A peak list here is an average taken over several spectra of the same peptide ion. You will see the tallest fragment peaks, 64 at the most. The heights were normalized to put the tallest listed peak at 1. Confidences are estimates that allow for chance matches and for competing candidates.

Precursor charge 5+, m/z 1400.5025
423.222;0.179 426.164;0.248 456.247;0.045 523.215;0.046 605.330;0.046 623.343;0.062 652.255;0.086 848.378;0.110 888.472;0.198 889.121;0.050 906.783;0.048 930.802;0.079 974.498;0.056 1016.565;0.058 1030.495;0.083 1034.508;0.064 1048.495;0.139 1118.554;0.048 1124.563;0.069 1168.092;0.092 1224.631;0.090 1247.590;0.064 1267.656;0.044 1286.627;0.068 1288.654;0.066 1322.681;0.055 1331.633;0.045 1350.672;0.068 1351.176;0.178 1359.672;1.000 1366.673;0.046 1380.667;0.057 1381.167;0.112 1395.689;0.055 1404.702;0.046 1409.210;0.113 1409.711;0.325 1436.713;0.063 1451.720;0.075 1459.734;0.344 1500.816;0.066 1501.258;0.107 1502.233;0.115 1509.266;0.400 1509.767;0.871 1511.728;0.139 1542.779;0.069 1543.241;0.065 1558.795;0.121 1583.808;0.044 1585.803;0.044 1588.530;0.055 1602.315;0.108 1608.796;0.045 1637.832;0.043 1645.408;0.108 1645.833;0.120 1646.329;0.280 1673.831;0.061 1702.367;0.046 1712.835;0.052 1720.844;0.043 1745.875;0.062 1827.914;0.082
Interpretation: DYFPEPVTVSWNSGALTSGVHTFPAVLQSSGLYSLSSVVTVPSSSLGTQTYICNVNHKPSNTKVDK
Match confidence: 90%
Next best: none found
Chemical formula: C312H482N80O101S; Calculated mass: 6997.4760 Da; Explained intensity: 71%; Backbone bonds with an ion: 20 of 65
Peaks accounted for:
1359.67 y25 2+
1509.77 y28 2+ isotope
1509.27 y28 2+
1459.73 y27 2+
1409.71 y26 2+ isotope
1646.33 y31 2+ isotope
426.16 b3
888.47 y8
423.22 y11 3+
1351.18 y25-NH3 2+
1048.50 b9
1558.80 y29 2+
1645.83 y31 2+
1409.21 y26 2+
1381.17 b26 2+ isotope
848.38 b7
1602.32 y30 2+
652.26 b5
1030.50 b9-H2O
1350.67 y25-H2O 2+
1745.88 y33 2+
623.34 int. PEPVTV
1016.57 y9
1380.67 b26 2+
906.78 y25 3+
523.22 b4
1702.37 y32 2+
456.25 y12 3+
1267.66 y11
1583.81 y14

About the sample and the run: The method of fragmentation was HCD.